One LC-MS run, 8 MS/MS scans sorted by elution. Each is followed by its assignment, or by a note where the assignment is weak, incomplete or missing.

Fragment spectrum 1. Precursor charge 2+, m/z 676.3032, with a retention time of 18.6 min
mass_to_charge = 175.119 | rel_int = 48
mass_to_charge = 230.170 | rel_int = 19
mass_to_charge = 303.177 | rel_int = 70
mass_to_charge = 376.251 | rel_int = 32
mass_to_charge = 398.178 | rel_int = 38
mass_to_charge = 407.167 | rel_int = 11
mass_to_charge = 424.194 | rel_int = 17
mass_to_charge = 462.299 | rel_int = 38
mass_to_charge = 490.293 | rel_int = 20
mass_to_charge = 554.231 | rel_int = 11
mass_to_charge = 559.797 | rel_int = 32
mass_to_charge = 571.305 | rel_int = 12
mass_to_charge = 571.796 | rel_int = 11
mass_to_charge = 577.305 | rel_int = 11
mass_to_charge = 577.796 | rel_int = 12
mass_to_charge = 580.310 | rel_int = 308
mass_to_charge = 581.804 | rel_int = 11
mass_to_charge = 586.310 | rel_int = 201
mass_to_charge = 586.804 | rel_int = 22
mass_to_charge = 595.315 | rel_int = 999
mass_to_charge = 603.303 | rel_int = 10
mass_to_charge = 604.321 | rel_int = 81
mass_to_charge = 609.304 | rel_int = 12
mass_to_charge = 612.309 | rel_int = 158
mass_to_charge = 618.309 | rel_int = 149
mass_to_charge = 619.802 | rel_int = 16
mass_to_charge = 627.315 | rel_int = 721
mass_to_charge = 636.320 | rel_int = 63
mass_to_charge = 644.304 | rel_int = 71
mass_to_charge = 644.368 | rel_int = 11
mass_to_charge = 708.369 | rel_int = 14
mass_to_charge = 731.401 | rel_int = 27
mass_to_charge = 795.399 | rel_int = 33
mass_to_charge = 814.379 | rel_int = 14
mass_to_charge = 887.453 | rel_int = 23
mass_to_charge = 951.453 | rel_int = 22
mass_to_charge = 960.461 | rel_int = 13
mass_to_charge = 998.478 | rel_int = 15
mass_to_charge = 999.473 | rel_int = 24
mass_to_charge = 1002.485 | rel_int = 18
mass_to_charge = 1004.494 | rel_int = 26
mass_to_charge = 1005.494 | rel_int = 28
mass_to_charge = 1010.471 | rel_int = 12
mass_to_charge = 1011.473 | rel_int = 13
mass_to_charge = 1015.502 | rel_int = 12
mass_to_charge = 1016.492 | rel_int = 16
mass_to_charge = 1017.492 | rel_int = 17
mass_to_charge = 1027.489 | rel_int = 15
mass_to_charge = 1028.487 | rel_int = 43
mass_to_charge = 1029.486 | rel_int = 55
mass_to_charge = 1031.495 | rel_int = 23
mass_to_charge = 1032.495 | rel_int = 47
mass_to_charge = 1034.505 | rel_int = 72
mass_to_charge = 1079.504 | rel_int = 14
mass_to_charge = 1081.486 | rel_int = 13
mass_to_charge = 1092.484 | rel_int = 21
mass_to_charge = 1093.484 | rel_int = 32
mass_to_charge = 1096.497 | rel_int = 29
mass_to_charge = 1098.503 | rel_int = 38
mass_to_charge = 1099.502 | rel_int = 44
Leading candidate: (+304.21)-ANM(+15.99)ASSS(+79.97)QR
Confidence: possible
Runners-up: (+304.21)-ANM(+15.99)ASS(+79.97)SQR [possible]
Peak annotations for the first candidate: {"precursor-H3PO4++": 627.315, "precursor-CH4SO++": 644.304, "y2": 303.177, "y1": 175.119, "a2": 462.299, "b5": 795.399, "b1": 376.251, "b5-CH4SO": 731.401, "b7-H3PO4": 951.453, "b2": 490.293, "b8-H3PO4": 1079.504, "b4": 708.369, "b4-CH4SO": 644.368}

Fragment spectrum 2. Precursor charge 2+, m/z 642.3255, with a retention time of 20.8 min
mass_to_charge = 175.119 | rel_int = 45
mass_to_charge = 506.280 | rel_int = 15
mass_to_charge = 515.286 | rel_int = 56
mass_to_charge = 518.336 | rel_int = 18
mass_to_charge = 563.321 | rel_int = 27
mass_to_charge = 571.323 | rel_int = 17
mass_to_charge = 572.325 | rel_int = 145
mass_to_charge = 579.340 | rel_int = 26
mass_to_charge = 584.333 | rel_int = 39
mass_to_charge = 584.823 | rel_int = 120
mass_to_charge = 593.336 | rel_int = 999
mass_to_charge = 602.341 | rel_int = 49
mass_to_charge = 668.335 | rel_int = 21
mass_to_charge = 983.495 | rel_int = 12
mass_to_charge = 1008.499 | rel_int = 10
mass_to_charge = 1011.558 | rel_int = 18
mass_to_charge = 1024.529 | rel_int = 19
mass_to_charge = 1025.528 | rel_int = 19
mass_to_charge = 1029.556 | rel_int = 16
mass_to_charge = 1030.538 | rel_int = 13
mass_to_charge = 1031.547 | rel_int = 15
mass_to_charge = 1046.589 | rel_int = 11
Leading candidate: (+304.21)-GRPPS(+79.97)TER
Confidence: likely
Runners-up: (+304.21)-GRPPST(+79.97)ER [unlikely]
Peak annotations for the first candidate: {"precursor-H3PO4++": 593.336, "y1": 175.119, "y6-H3PO4": 668.335, "b2": 518.336, "b7-H3PO4": 1011.558, "b7-H3PO4++": 506.280}

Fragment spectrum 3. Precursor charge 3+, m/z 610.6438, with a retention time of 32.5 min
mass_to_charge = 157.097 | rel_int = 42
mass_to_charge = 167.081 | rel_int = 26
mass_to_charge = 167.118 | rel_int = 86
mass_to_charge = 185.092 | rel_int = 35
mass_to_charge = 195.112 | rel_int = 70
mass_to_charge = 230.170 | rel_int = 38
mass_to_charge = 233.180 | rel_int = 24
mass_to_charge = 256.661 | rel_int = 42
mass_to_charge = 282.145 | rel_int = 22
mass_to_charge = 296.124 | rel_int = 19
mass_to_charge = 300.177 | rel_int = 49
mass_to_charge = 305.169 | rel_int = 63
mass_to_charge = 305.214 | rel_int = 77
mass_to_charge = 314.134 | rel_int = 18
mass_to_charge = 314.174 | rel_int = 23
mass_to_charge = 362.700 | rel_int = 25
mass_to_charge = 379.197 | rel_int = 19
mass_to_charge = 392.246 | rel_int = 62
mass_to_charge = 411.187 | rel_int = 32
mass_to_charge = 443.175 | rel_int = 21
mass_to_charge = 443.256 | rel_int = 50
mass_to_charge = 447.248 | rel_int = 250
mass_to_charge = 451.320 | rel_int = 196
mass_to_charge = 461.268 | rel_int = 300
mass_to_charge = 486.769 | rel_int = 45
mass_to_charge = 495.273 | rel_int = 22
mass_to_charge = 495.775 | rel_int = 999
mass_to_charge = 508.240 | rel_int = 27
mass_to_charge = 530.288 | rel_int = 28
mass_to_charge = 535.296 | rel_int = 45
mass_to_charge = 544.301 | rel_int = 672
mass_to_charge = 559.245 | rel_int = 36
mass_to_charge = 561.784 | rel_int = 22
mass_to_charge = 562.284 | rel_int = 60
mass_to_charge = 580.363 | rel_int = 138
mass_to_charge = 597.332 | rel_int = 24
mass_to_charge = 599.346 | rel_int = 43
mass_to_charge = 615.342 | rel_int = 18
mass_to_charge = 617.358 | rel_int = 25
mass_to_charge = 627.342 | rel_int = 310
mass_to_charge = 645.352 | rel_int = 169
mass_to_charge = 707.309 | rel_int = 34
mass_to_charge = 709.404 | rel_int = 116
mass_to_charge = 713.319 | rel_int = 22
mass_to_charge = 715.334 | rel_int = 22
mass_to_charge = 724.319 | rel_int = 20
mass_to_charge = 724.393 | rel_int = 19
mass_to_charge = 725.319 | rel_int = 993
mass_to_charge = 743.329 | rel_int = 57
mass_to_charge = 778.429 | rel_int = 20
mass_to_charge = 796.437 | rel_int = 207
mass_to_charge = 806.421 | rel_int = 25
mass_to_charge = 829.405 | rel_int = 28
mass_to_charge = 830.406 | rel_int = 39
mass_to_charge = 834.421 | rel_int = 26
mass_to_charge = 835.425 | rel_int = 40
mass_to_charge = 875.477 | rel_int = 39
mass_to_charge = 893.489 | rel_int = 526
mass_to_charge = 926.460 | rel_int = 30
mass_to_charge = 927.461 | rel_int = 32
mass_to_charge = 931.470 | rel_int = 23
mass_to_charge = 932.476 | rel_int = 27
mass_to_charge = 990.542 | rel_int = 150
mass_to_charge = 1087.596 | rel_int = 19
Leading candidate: (+304.21)-SS(+79.97)PSPPPSEEK(+304.21)
Confidence: confident
Peak annotations: {"y6++": 495.775, "b4-H2O": 725.319, "y7++": 544.301, "y5": 893.489, "y9-H2O++": 627.342, "b2-H3PO4": 461.268, "y5++": 447.248, "y4": 796.437, "y1": 451.320, "b4-H3PO4": 645.352, "y6": 990.542, "y2": 580.363, "y3": 709.404, "internal-PP-CO": 167.118, "whole tag": 305.214, "internal-PP": 195.112, "b1": 392.246, "b4": 743.329, "y7-H2O++": 535.296, "y6-H2O++": 486.769, "internal-PS-CO": 157.097, "y5-H2O": 875.477, "b2": 559.245, "internal-PS": 185.092, "internal-PPSE": 411.187, "internal-PPPSE": 508.240, "internal-PS-H2O": 167.081, "a4": 715.334, "internal-PSP": 282.145, "internal-PSEE": 443.175, "y4-H2O": 778.429, "internal-PSE-H2O": 296.124, "internal-PSPP": 379.197, "y7": 1087.596, "internal-PSE": 314.134}

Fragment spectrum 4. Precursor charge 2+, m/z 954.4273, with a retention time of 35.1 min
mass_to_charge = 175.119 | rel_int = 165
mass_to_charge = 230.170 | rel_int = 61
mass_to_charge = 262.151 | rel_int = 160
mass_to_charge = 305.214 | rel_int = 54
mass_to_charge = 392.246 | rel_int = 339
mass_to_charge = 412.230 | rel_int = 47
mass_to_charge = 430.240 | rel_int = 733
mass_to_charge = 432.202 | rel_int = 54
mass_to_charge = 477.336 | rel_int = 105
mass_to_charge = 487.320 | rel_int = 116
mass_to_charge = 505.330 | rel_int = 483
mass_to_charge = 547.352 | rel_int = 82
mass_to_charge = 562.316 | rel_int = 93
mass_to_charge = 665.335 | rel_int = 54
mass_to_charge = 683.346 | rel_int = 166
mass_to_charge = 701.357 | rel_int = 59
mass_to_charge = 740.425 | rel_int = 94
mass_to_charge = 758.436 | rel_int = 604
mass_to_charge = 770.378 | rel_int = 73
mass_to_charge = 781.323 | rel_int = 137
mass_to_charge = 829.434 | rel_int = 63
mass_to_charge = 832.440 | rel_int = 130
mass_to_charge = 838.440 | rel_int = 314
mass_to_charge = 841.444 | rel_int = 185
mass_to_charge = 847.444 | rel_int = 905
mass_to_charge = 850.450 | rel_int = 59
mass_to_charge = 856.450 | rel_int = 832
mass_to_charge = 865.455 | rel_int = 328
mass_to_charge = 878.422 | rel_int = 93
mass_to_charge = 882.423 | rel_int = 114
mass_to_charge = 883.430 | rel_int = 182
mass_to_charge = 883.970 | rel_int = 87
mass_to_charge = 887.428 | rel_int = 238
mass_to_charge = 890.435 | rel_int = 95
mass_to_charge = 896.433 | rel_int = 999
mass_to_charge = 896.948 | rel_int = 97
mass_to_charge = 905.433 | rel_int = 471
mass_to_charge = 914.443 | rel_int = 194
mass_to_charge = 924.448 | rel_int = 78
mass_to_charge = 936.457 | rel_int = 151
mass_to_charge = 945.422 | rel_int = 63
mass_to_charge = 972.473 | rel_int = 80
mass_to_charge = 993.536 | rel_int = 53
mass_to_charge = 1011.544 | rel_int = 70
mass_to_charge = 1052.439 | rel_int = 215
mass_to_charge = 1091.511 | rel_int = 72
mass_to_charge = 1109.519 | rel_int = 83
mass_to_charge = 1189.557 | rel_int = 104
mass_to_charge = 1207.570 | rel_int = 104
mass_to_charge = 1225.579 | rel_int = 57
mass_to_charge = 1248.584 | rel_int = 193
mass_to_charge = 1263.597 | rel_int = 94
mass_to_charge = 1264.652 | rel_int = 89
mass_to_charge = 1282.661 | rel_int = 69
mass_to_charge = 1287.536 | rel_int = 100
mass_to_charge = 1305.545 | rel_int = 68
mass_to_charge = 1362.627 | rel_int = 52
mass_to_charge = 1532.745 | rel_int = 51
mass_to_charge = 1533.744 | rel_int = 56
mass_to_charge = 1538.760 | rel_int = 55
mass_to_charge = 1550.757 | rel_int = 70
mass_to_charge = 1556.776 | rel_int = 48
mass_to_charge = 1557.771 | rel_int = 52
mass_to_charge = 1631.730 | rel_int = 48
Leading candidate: (+304.21)-SLPSS(+79.97)PSSPSS(+79.97)PASR
Confidence: likely
Runners-up: (+304.21)-SLPS(+79.97)SPSSPSS(+79.97)PASR [unlikely]; (+304.21)-SLPSS(+79.97)PSS(+79.97)PSSPASR [unlikely]
Peak annotations for the first candidate: {"y4": 430.240, "b5-H3PO4": 758.436, "b2": 505.330, "precursor-H3PO4++": 905.433, "b1": 392.246, "y10": 1052.439, "y7-H3PO4": 683.346, "y1": 175.119, "y2": 262.151, "y7": 781.323, "b2-H2O": 487.320, "a2": 477.336, "b8-H2O": 1109.519, "y8-H3PO4": 770.378, "y13-H3PO4": 1305.545, "precursor-H2O++": 945.422, "whole tag": 305.214, "y4-H2O": 412.230}

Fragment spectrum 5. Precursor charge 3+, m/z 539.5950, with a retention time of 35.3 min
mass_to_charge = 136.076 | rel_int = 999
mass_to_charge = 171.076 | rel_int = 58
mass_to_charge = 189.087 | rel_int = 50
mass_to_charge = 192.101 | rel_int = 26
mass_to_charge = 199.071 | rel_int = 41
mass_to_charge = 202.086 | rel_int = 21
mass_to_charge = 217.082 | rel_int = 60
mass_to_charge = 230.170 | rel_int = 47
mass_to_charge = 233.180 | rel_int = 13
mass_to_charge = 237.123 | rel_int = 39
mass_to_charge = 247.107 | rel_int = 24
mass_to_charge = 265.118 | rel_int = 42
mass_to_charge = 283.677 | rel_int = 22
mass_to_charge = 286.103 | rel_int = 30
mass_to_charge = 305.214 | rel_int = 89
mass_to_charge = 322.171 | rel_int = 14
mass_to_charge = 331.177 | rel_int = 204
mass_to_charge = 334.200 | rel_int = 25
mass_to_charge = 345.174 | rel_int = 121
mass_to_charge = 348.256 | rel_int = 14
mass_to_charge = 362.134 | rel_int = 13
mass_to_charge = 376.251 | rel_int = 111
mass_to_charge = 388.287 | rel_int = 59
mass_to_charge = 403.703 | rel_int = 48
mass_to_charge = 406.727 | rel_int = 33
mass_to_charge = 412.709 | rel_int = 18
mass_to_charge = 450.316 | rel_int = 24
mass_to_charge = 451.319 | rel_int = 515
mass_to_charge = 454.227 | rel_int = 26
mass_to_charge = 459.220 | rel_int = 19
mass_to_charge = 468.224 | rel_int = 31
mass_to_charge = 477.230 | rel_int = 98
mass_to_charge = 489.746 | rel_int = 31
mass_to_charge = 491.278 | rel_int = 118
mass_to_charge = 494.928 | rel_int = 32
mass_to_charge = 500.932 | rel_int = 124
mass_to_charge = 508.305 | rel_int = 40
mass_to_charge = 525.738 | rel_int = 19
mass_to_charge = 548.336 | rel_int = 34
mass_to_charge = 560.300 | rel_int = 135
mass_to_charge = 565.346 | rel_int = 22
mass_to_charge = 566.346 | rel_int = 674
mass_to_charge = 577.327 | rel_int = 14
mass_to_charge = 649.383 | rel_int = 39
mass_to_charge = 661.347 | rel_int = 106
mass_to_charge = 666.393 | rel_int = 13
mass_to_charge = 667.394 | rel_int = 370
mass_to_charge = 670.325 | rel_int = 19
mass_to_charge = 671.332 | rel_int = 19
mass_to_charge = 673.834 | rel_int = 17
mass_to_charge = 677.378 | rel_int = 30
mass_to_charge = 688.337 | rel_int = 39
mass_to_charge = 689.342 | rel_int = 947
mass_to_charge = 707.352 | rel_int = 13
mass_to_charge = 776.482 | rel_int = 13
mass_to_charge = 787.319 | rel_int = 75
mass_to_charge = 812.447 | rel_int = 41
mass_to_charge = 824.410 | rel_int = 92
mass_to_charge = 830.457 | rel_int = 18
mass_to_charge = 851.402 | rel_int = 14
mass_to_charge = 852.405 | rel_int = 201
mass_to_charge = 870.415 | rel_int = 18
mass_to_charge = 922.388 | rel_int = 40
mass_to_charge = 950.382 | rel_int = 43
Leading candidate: (+304.21)-ADS(+79.97)EYTDK(+304.21)
Confidence: confident
Peak annotations: {"immonium Y": 136.076, "b4-H3PO4": 689.342, "y2": 566.346, "y1": 451.319, "y3": 667.394, "b5-H3PO4": 852.405, "b3-H3PO4": 560.300, "b2": 491.278, "b1": 376.251, "whole tag": 305.214, "b4": 787.319, "internal-TD": 217.082, "internal-TD-CO": 189.087, "b5": 950.382, "internal-YT": 265.118, "internal-TD-H2O": 199.071, "y4-H2O": 812.447, "a5": 922.388, "internal-YT-CO": 237.123, "y3-H2O": 649.383, "y2-H2O": 548.336, "y4-H2O++": 406.727, "y3++": 334.200, "internal-YT-H2O": 247.107, "y2++": 283.677, "y4": 830.457, "a1": 348.256}

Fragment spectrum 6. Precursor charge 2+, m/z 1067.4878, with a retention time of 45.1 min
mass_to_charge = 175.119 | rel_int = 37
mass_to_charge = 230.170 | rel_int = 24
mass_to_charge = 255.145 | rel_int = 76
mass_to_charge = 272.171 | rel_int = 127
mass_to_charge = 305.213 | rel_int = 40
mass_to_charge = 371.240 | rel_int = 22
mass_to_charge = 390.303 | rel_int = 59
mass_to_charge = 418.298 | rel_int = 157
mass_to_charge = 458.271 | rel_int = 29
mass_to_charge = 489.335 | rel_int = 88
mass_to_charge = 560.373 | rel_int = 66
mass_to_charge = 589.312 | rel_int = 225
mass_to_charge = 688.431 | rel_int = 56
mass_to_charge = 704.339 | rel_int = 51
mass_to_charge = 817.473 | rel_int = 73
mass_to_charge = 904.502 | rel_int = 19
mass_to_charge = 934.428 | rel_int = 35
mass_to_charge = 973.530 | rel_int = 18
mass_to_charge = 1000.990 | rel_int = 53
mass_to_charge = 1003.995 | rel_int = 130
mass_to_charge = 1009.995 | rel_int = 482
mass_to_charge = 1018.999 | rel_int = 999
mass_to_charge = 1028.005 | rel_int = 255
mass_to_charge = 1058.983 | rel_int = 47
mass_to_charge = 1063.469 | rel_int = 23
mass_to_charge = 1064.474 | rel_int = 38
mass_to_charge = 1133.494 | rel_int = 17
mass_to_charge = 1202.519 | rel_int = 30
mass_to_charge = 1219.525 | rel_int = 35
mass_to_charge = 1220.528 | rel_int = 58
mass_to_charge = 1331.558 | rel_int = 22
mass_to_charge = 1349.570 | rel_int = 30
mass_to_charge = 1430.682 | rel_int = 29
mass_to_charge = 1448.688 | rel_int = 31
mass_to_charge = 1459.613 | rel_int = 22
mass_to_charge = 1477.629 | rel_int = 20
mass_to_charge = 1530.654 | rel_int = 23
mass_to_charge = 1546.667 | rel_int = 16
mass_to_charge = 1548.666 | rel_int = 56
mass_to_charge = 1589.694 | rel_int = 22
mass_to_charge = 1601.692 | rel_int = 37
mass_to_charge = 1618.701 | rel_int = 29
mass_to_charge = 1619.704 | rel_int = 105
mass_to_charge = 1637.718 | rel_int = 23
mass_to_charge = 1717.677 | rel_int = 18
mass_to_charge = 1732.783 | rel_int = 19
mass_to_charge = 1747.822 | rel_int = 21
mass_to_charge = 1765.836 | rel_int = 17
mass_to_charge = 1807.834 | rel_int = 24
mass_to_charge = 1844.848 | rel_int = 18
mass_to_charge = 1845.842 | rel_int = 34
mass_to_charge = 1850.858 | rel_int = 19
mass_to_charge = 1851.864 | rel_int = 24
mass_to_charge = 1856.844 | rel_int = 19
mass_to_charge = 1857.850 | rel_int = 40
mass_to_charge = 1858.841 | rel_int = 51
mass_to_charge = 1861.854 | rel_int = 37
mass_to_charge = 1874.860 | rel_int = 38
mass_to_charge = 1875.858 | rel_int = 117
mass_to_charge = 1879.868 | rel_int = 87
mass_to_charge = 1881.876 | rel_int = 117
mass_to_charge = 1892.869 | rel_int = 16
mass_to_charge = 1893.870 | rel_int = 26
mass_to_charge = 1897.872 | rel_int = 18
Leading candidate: (+304.21)-LAAQESS(+79.97)ETEDMSVPR
Confidence: probable
Runners-up: (+304.21)-LAAQES(+79.97)SETEDMSVPR [unlikely]
Peak annotations for the first candidate: {"y5": 589.312, "b1": 418.298, "y2": 272.171, "b2": 489.335, "y2-NH3": 255.145, "b5": 817.473, "b3": 560.373, "a1": 390.303, "b4": 688.431, "y6": 704.339, "precursor-NH3++": 1058.983, "whole tag": 305.213, "y1": 175.119, "y8": 934.428, "y11-H3PO4": 1219.525, "y15-H3PO4": 1618.701, "y4": 458.271, "y9": 1063.469, "y3": 371.240, "b6": 904.502, "b7-H3PO4": 973.530}

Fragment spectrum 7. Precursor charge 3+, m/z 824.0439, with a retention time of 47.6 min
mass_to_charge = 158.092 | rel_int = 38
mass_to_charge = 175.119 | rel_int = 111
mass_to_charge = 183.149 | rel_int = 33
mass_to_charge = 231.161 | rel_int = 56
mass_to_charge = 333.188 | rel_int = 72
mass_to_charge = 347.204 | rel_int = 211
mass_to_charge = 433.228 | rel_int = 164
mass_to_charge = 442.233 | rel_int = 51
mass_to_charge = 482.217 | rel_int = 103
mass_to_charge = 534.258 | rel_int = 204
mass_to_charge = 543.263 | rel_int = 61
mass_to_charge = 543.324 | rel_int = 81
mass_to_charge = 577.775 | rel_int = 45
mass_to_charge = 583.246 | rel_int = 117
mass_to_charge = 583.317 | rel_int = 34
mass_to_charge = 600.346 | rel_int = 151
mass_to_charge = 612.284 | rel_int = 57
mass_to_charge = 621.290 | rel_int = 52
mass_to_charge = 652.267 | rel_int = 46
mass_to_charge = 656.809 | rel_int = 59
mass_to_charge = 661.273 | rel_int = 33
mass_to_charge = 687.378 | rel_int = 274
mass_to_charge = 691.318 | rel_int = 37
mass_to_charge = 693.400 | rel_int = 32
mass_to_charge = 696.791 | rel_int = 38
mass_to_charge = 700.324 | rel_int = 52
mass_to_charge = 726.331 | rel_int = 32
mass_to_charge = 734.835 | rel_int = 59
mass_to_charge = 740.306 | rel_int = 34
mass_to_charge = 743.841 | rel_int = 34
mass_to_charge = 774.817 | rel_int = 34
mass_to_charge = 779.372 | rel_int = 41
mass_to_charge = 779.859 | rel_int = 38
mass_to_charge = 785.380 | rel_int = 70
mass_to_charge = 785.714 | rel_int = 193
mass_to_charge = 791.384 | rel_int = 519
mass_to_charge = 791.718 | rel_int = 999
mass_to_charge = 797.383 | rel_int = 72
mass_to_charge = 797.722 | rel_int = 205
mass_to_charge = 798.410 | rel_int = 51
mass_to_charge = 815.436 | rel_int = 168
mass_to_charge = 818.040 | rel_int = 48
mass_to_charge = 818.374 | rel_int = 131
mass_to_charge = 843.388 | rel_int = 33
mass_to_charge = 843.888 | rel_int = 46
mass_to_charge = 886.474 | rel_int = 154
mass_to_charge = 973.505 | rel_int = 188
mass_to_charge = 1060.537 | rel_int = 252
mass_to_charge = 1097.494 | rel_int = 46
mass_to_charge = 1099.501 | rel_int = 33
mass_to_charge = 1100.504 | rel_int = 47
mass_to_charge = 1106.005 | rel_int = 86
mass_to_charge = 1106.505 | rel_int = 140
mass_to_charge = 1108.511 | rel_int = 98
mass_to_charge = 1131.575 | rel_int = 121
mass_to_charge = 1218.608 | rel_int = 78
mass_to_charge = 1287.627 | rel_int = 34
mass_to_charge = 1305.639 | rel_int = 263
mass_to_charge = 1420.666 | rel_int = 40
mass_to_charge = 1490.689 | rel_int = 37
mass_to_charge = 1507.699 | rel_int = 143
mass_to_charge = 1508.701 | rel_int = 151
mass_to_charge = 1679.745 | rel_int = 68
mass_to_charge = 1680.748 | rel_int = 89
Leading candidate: (+304.21)-RYS(+79.97)GDSDSSASSAQSGPLGTR
Confidence: confident
Peak annotations: {"b3": 791.384, "y7": 687.378, "y14": 1305.639, "y11": 1060.537, "b3-H3PO4++": 347.204, "b7-H3PO4++": 534.258, "y10": 973.505, "y8": 815.436, "b5-H3PO4++": 433.228, "y9": 886.474, "y6": 600.346, "y16 M+1": 1508.701, "y16": 1507.699, "precursor-NH3+++": 818.374, "y12": 1131.575, "b7++": 583.246, "y1": 175.119, "b5++": 482.217, "y18 M+1": 1680.748, "y5": 543.324, "y13": 1218.608, "y3": 333.188, "y18": 1679.745, "b10-H3PO4++": 656.809, "b1++": 231.161, "b11-H3PO4++": 700.324, "b9-H3PO4++": 621.290, "y8-NH3": 798.410, "precursor-H2O+++": 818.040, "b14-H3PO4++ M+1": 843.888, "b8-H3PO4++": 577.775, "y15": 1420.666, "y1-NH3": 158.092, "b10-H2O++": 696.791, "y14-H2O": 1287.627, "b11-H2O++": 740.306, "b12-H3PO4++": 743.841, "y6-NH3": 583.317, "b14-H3PO4++": 843.388, "b9-H2O++": 661.273, "b3-H3PO4": 693.400}

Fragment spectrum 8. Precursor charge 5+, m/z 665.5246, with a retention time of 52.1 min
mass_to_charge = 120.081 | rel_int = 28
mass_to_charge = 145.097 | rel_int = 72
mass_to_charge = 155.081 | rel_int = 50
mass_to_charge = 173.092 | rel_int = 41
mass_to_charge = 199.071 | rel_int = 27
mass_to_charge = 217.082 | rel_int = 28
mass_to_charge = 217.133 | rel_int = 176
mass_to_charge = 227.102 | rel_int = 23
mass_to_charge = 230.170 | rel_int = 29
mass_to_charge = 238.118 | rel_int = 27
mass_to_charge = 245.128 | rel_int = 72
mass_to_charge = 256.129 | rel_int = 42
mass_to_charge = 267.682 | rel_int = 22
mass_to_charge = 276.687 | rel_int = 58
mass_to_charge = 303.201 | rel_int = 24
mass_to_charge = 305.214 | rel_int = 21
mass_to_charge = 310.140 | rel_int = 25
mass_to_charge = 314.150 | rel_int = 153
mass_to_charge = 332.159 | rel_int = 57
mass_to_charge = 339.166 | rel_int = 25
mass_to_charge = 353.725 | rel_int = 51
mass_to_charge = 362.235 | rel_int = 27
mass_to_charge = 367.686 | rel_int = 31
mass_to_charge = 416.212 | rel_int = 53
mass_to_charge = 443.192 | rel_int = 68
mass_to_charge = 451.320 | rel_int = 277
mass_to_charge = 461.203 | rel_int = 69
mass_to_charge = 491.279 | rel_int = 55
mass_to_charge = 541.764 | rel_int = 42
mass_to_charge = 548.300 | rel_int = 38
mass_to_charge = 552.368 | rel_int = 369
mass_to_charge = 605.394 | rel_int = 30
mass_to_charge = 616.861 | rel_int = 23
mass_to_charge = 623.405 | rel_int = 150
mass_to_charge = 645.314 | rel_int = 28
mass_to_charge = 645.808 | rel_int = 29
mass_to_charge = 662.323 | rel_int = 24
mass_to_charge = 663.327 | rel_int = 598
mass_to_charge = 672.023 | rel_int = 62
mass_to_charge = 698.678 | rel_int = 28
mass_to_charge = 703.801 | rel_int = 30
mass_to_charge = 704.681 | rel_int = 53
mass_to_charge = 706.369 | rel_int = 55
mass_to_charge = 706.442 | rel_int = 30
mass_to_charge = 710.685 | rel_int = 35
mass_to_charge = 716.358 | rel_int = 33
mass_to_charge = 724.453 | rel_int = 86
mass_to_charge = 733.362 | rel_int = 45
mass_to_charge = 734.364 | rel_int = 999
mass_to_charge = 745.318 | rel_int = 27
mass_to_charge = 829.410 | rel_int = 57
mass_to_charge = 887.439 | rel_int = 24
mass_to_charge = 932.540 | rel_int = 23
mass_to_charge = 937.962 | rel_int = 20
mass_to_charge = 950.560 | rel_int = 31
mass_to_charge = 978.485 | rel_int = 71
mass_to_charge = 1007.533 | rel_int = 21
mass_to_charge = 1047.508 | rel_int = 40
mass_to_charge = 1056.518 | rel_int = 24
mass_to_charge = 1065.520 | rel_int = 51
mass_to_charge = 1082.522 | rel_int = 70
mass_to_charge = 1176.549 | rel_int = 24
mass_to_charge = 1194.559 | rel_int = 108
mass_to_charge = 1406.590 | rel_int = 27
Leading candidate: (+304.21)-GEGDAPFSEPGTTSTQRPSS(+79.97)PETATK(+304.21)
Confidence: likely
Runners-up: (+304.21)-GEGDAPFSEPGTTSTQRPS(+79.97)SPETATK(+304.21) [unlikely]; (+304.21)-GEGDAPFSEPGTTS(+79.97)TQRPSSPETATK(+304.21) [unlikely]; (+304.21)-GEGDAPFSEPGTTST(+79.97)QRPSSPETATK(+304.21) [unlikely]
Peak annotations for the first candidate: {"b5": 734.364, "b4": 663.327, "y2": 552.368, "y1": 451.320, "internal-PF-CO": 217.133, "internal-PFS-H2O": 314.150, "y3": 623.405, "b9": 1194.559, "y4": 724.453, "internal-PF": 245.128, "internal-TA-CO": 145.097, "b7": 978.485, "internal-PFSE": 461.203, "y2++": 276.687, "internal-PFS": 332.159, "b2": 491.279, "a5": 706.369, "y4-H2O++": 353.725, "b8": 1065.520, "internal-PG": 155.081, "internal-PGT": 256.129, "internal-TA": 173.092, "b8-H2O": 1047.508, "b3": 548.300, "y17+++": 710.685, "b5-H2O": 716.358, "y4-H2O": 706.442, "y3-H2O": 605.394, "b4-H2O": 645.314, "immonium F": 120.081, "internal-SE": 217.082, "internal-PGT-H2O": 238.118, "b1": 362.235, "internal-SE-H2O": 199.071, "b9-H2O": 1176.549, "y13++": 887.439, "y17-H2O++": 1056.518, "y3-H2O++": 303.201, "internal-EP": 227.102, "y6-H2O": 932.540, "y2-H2O++": 267.682, "whole tag": 305.214, "y14++": 937.962}

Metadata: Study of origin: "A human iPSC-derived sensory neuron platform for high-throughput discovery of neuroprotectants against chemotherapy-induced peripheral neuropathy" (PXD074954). Derived from Homo sapiens. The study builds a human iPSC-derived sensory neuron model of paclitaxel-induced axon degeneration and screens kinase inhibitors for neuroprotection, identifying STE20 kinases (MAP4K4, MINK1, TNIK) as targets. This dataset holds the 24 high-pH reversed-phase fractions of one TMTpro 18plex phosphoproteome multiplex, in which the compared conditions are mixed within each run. Conditions of this sample: run type: fraction series; extract: Fe-NTA phosphopeptide enrichment; fraction: 9. The protease used was trypsin. Spectra from Orbitrap Ascend, fragmentation method HCD.